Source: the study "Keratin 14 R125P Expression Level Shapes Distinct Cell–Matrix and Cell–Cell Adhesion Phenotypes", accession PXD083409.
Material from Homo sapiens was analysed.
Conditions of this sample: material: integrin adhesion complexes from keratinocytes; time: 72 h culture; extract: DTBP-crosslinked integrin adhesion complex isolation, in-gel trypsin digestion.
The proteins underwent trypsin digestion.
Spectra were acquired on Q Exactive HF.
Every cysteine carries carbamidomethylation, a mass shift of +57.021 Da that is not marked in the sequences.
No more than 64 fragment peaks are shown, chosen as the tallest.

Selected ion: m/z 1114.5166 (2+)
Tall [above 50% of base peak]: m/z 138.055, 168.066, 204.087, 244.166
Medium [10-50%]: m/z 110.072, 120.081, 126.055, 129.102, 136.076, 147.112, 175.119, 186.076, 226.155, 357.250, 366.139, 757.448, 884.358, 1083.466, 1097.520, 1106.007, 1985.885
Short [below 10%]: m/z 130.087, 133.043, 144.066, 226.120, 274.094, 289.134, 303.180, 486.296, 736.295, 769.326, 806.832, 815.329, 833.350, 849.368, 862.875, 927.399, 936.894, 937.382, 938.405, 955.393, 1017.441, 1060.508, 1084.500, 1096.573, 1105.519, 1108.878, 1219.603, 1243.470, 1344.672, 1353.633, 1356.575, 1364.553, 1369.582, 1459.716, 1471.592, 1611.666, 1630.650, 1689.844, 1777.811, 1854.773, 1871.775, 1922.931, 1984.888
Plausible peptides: not identified
Measured neutral mass: 2227.019 Da